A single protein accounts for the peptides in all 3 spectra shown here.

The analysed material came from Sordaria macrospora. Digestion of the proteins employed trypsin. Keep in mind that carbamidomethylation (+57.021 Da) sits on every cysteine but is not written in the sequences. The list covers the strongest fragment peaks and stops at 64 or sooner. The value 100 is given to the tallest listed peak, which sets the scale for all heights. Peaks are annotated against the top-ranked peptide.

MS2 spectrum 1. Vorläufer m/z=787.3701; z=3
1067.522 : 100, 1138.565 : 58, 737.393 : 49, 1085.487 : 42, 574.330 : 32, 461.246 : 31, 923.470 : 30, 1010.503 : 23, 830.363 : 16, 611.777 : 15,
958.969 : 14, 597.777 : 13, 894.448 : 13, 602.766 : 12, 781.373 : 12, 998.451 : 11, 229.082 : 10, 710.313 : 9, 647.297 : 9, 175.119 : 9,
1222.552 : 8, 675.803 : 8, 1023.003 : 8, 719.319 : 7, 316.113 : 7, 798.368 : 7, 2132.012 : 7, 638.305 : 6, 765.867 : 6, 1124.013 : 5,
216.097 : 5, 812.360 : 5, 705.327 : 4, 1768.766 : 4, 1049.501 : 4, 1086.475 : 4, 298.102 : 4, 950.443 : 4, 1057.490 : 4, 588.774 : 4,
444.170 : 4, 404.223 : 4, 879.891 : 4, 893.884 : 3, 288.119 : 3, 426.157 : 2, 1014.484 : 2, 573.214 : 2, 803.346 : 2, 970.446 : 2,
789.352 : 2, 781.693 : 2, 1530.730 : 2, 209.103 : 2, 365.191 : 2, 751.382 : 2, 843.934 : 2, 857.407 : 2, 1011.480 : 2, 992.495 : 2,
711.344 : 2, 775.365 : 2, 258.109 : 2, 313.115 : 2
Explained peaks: 175.119 [y1], 404.223 [y4], 461.246 [y5], 574.330 [y6], 737.393 [y7], 923.470 [y8], 1010.503 [y9], 1067.522 [y10], 1138.565 [y11], 638.305 [y12++], 1530.730 [y15], 765.867 [y15++], 843.934 [y16++], 894.448 [y17++], 958.969 [y18++], 1023.003 [y19++], 2132.012 [y20], 711.344 [y20+++], 1124.013 [y21++], 229.082 [b2], 316.113 [b3], 444.170 [b4], 573.214 [b5], 830.363 [b7], 998.451 [b9], 1085.487 [b10], 1222.552 [b11], 611.777 [b11++], 647.297 [b12++], 675.803 [b13++], 719.319 [b14++], 812.360 [b15++], 893.884 [b16++], 950.443 [b17++], 992.495 [y9-H2O], 1049.501 [y10-H2O], 1014.484 [y19-NH3++], 298.102 [b3-H2O], 426.157 [b4-H2O], 602.766 [b11-H2O++], 710.313 [b14-H2O++], 803.346 [b15-H2O++], 1768.766 [b16-H2O], 970.446 [b18-NH3++], 288.119 [a3], 1057.490 [a10], 781.373 [parent-H2O+++], 781.693 [parent-NH3+++], 209.103 [int(HA)], 216.097 [int(SQ)], 258.109 [int(QE)]
Shortlist:
#1 (ac)-ADSQETRPASHAGSWYLGSAAR [confident]

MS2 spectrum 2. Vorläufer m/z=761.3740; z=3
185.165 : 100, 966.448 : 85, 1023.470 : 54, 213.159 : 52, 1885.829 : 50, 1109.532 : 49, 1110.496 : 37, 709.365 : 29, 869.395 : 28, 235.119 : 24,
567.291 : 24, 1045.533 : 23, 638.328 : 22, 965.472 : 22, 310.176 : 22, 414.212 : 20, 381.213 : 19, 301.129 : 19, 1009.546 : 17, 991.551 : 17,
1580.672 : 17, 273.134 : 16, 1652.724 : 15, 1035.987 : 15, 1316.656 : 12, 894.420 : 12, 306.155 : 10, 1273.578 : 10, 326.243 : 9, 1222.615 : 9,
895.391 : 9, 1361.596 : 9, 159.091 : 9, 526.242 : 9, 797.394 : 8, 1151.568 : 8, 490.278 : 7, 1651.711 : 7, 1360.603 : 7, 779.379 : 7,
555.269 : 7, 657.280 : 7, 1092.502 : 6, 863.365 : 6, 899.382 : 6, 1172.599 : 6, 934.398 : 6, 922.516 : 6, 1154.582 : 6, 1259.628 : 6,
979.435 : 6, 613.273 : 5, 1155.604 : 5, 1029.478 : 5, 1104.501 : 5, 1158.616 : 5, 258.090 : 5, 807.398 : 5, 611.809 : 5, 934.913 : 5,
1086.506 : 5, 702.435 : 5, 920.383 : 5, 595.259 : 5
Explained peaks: 310.176 [y2], 381.213 [y3], 567.291 [y4], 638.328 [y5], 709.365 [y6], 869.395 [y7], 966.448 [y8], 1023.470 [y9], 1110.496 [y10], 1273.578 [y11], 1360.603 [y12], 1580.672 [y14], 1651.711 [y15], 1885.829 [y17], 213.159 [b2], 326.243 [b3], 702.435 [b7], 922.516 [b9], 1009.546 [b10], 1172.599 [b11], 1259.628 [b12], 1316.656 [b13], 1092.502 [y10-H2O], 934.913 [y17-NH3++], 1154.582 [b11-H2O], 185.165 [a2], 235.119 [int(PH)], 258.090 [int(PC)], 306.155 [int(APH)], 526.242 [int(PHAGY)], 613.273 [int(PHAGYS)], 657.280 [int(PCAAWA)], 159.091 [Imm-W], 1361.596 [y12 isotope]
Shortlist:
#1 VIIAPHAGYSYSGPCAAWAYK [confident]

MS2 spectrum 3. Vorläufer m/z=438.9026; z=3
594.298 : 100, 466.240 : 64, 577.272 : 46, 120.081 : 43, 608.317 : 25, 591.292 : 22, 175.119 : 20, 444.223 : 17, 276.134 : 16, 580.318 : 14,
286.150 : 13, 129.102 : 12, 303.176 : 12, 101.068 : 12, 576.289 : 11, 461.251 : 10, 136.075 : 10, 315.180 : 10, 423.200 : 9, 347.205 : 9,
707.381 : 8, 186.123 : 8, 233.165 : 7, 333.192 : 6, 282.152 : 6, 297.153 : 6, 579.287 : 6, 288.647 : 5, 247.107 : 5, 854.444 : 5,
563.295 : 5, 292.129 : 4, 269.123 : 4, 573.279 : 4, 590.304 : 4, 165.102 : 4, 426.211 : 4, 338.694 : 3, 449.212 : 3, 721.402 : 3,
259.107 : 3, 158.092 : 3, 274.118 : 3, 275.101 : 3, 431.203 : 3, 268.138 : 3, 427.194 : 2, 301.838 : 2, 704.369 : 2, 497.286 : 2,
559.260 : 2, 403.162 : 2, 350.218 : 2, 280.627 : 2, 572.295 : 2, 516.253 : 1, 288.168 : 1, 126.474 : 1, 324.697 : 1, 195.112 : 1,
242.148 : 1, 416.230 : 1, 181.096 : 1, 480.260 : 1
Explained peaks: 175.119 [y1], 303.176 [y2], 466.240 [y3], 594.298 [y4], 707.381 [y5], 854.444 [y6], 186.123 [b2], 333.192 [b3], 461.251 [b4], 608.317 [b5], 721.402 [b6], 158.092 [y1-NH3], 286.150 [y2-NH3], 449.212 [y3-NH3], 576.289 [y4-H2O], 577.272 [y4-NH3], 315.180 [b3-H2O], 444.223 [b4-NH3], 590.304 [b5-H2O], 591.292 [b5-NH3], 704.369 [b6-NH3], 416.230 [b7-H2O++], 242.148 [int(IQ)], 276.134 [int(FQ)], 292.129 [int(QY)], 423.200 [int(FQF)], 120.081 [Imm-F], 136.075 [Imm-Y]
Shortlist:
#1 GKFQFIQYQR [confident]

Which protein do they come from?
MEMO1 protein (SMACR_07390, A0A8S8ZME7).

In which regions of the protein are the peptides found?
ADSQETRPASHAGSWYLGSAAR (2-23), VIIAPHAGYSYSGPCAAWAYK (51-71), GKFQFIQYQR (313-322).

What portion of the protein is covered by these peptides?
The coverage comes to 53 of 343 residues, or 15%.